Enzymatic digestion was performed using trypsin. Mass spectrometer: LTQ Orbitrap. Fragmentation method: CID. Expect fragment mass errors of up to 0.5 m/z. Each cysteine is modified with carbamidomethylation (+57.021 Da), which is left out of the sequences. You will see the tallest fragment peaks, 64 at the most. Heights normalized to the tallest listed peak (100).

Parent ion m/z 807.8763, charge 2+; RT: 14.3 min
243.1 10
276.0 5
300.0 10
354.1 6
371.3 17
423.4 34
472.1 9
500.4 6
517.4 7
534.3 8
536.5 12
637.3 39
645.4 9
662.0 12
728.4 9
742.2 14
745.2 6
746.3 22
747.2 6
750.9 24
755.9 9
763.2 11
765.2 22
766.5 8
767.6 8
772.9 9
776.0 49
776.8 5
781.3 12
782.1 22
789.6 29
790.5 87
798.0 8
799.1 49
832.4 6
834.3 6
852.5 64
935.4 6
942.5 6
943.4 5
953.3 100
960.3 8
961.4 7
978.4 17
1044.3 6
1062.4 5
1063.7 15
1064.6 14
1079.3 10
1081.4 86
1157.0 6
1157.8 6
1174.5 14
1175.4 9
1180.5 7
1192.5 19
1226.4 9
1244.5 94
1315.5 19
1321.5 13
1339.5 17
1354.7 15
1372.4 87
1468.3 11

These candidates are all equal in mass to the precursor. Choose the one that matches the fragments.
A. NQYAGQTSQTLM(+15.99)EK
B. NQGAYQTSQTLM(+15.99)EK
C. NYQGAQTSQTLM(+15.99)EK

NQGAYQTSQTLM(+15.99)EK, labeled B. Series b and y, matched ions: 19 for A, 23 for B and 17 for C.

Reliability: very strong
Matched peaks: 276.0 [y_2], 637.3 [y_5], 765.2 [y_6], 852.5 [y_7], 953.3 [y_8], 1081.4 [y_9], 1244.5 [y_10], 1315.5 [y_11], 1372.4 [y_12], 750.9 [y_13²⁺], 243.1 [b_2], 300.0 [b_3], 371.3 [b_4], 534.3 [b_5], 763.2 [b_7], 978.4 [b_9], 1079.3 [b_10], 1192.5 [b_11], 1339.5 [b_12], 834.3 [y_7-H2O], 935.4 [y_8-H2O], 1226.4 [y_10-H2O], 354.1 [b_4-NH3], 745.2 [b_7-H2O], 746.3 [b_7-NH3], 960.3 [b_9-H2O], 1062.4 [b_10-NH3], 1174.5 [b_11-H2O], 1321.5 [b_12-H2O], 799.1 [precursor-H2O²⁺]